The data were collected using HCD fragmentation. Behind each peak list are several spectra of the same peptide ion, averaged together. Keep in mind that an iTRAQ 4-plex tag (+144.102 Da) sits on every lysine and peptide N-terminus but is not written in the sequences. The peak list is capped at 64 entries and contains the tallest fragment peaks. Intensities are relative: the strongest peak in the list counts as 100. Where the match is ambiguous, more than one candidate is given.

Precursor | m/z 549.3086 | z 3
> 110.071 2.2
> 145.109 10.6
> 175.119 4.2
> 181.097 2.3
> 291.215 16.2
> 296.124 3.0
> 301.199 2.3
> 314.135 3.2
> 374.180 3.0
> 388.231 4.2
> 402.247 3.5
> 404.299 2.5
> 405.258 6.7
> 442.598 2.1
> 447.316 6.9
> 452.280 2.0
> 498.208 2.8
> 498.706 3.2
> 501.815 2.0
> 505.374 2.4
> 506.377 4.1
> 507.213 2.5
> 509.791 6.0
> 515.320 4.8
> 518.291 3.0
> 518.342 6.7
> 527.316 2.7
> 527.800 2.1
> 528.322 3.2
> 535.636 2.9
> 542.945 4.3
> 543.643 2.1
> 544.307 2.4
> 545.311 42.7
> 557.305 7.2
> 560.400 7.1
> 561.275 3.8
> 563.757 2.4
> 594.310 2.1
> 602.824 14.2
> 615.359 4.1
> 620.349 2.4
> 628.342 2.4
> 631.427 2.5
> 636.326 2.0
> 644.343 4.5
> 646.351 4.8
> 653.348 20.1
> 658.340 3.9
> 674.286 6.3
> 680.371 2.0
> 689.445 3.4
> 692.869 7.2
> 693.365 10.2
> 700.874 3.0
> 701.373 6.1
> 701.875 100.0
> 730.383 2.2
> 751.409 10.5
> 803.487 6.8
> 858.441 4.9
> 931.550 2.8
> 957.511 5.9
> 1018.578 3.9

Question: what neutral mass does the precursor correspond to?
1644.904 Da, where the mass equals 3 times (m/z − 1.00728).

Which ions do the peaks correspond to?
175.119,y1
447.316,y2
560.400,y3
689.445,y4
803.487,y5
402.247,y5²⁺
931.550,y6
1018.578,y7
509.791,y7²⁺
545.311,y8²⁺
602.824,y9²⁺
653.348,y10²⁺
701.875,y11²⁺
557.305,b4
628.342,b5
594.310,y9-NH3²⁺
644.343,y10-H2O²⁺
692.869,y11-H2O²⁺
693.365,y11-NH3²⁺
296.124,internal PTD-H2O
314.135,internal PTD
145.109,intact tag

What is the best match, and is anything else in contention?
VPTDASQNEIKR
Assignment confidence: 99%

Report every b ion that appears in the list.
b4 and b5.

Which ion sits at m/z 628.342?
That peak, m/z 628.342, is b5: the first 5 residues (VPTDA), charge 1+.